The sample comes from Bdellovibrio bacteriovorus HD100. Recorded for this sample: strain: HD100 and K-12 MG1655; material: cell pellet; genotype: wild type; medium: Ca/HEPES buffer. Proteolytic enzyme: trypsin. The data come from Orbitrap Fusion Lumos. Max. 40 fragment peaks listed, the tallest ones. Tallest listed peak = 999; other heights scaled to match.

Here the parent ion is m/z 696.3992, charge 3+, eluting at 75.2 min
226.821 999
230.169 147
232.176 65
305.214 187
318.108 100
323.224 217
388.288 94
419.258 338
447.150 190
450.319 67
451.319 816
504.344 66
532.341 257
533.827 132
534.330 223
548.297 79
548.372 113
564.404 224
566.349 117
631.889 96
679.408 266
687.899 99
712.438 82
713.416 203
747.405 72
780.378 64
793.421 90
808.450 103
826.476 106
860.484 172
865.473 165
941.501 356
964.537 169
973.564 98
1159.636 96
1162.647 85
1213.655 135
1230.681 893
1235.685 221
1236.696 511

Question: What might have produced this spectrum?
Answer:
1. [+304.2071]-NEFLGVQNM[+15.9949]GLIK[+304.2071]: 99%

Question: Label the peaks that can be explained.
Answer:
  305.21 whole tag
  419.26 b1+
  451.32 y1+
  548.30 b2+
  564.40 y2+
  808.45 b4+
  865.47 b5+
  964.54 b6+